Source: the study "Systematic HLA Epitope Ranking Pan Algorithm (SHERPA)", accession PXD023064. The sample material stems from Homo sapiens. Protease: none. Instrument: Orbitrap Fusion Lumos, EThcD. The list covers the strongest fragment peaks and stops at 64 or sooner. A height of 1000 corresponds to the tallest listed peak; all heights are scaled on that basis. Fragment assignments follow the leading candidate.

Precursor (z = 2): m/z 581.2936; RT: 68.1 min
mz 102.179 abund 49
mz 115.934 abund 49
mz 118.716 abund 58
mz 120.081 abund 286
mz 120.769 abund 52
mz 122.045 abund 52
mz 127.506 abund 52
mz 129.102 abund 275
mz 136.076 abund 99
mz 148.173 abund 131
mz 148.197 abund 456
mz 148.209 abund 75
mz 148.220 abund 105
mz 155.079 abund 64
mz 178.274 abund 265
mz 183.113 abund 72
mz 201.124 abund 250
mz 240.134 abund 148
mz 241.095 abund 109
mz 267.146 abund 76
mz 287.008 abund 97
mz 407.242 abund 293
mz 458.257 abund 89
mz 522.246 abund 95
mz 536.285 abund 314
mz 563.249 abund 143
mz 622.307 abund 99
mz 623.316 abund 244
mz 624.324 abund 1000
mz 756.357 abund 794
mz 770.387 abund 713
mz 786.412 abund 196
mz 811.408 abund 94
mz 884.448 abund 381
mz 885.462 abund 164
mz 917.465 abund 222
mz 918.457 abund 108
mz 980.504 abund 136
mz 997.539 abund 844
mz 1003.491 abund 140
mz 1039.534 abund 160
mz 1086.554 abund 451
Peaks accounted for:
- 624.324: z5+H
- 997.539: c8
- 756.357: c6
- 770.387: z6
- 884.448: c7
- 536.285: z4
- 407.242: z3
- 120.081: F immonium
- 201.124: a2
- 623.316: z5
- 917.465: z7
- 786.412: y6
- 980.504: b8
- 918.457: z7+H
- 136.076: Y immonium
- 622.307: y5-NH3
Best candidate: EVFFSEKIY
Probability: 99%
Close rivals: n/a
Mods: none
Elemental formula: C57H80N10O16
Precursor mass error: -2.3 ppm
Bond coverage: 7 of 8
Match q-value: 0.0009
Order not shown by the fragments: E1-V2